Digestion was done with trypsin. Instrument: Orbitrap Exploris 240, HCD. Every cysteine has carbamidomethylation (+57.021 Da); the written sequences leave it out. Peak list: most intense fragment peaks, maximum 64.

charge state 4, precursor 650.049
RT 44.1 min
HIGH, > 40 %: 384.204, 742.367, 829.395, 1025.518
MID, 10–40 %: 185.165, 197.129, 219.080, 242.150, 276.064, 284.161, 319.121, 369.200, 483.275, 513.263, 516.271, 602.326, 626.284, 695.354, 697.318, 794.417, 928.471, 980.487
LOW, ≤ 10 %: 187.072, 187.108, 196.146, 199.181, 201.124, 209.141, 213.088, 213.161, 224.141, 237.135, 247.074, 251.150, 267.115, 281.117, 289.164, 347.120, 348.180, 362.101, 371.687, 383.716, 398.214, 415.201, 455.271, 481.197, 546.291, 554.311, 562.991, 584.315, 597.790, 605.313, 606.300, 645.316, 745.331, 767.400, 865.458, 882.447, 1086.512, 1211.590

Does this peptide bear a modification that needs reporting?
None to report.

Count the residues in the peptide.
22 residues in total.

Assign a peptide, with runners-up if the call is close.
1. VFHVPDVADMDCWPVSPEFGHR 99%

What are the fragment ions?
{"369.200": "y3", "516.271": "y4", "645.316": "y5", "742.367": "y6", "371.687": "y6++", "829.395": "y7", "415.201": "y7++", "928.471": "y8", "1025.518": "y9", "513.263": "y9++", "1211.590": "y10", "606.300": "y10++", "384.204": "b3", "483.275": "b4", "695.354": "b6", "348.180": "b6++", "794.417": "b7", "865.458": "b8", "980.487": "b9", "597.790": "y10-NH3++", "187.072": "internal AD", "187.108": "internal VS", "197.129": "internal VP", "209.141": "internal HV-CO", "213.088": "internal PD", "219.080": "internal DM-CO", "237.135": "internal HV", "247.074": "internal DM", "276.064": "internal DC", "284.161": "internal PVS", "319.121": "internal CW-CO", "347.120": "internal CW", "362.101": "internal DMD"}